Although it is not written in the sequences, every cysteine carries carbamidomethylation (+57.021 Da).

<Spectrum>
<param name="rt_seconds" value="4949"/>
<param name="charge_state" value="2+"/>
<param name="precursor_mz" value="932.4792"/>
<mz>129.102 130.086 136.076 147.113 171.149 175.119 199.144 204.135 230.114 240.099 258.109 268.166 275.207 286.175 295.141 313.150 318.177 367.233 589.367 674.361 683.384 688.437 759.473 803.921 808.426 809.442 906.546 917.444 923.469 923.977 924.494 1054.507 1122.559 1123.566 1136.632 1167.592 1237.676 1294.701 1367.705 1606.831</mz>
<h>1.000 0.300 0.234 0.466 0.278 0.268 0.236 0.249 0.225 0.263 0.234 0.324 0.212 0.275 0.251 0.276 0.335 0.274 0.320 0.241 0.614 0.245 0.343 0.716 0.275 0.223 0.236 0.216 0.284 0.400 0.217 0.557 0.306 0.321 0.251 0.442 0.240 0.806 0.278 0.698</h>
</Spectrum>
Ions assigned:
* 175.119 = y1
* 589.367 = y5
* 688.437 = y6
* 759.473 = y7
* 906.546 = y8
* 1136.632 = y10
* 1237.676 = y11
* 1294.701 = y12
* 1606.831 = y15
* 803.921 = y15++
* 258.109 = b2
* 240.099 = b2-H2O
* 230.114 = a2
* 923.469 = precursor-H2O++
* 295.141 = internal PSQ-H2O
* 313.150 = internal PSQ
* 923.977 = precursor-H2O++ iso1
ID: QEPSQGTT(+27.99)TFAVTSILR
Estimated probability: 0.45
Alternatives: QEPSQGTTT(+27.99)FAVTSILR (0.45)
These differ only in where the modification sits.
Organism: Homo sapiens

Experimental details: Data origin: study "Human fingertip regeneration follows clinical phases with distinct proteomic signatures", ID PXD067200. The sample was obtained from Homo sapiens. The digest was prepared with trypsin. The peptides were measured on Q Exactive HF.